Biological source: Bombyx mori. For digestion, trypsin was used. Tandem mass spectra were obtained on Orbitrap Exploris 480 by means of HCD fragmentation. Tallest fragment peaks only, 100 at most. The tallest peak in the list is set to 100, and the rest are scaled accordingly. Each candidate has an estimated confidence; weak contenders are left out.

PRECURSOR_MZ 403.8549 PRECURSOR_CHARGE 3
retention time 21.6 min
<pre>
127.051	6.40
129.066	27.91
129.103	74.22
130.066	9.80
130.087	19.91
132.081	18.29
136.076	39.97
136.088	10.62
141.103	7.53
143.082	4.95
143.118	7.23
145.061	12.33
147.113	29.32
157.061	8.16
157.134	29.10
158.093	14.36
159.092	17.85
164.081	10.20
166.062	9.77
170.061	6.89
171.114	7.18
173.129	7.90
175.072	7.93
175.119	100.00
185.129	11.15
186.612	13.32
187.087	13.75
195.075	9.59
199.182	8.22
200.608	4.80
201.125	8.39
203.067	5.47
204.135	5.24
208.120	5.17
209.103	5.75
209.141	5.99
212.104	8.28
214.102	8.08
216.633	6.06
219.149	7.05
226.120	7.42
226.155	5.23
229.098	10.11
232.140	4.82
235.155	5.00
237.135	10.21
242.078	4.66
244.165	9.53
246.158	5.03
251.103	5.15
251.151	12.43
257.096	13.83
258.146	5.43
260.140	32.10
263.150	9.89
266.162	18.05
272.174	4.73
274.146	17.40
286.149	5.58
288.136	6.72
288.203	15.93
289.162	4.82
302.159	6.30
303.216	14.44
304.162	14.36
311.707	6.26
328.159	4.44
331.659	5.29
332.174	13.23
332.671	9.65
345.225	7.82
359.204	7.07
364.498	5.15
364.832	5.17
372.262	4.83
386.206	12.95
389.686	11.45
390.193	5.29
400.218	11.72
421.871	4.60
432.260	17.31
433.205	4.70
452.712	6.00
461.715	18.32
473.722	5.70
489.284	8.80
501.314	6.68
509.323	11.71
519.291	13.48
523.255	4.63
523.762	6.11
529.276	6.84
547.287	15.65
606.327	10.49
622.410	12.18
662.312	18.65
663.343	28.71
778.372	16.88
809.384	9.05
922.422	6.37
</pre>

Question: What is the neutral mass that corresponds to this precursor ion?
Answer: Neutral mass: 1208.543 Da; formula: (m/z − 1.00728) × 3.

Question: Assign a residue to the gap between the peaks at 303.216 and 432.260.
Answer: It works out to 129.044, which fits glutamate (E) (residue mass 129.043).

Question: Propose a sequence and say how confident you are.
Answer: TWGSN[+0.9840]GSSEKR
Posterior probability: 99%
Competing matches: none

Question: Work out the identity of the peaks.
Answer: 158.093 y_1-NH3; 159.092 imm(W); 175.119 y_1; 208.120 y_3-NH3^2+; 216.633 y_3^2+; 260.140 a_2; 288.136 b_2; 303.216 y_2; 332.174 y_6^2+; 389.686 y_7^2+; 432.260 y_3; 433.205 y_8^2+; 452.712 y_9-H2O^2+; 461.715 y_9^2+; 519.291 y_4; 606.327 y_5; 663.343 y_6; 778.372 y_7; 922.422 y_9

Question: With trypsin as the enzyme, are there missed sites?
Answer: 1 altogether: after K10.

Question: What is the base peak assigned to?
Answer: You are looking at y_1 at m/z 175.119, which corresponds to the last residue (R), charge 1+.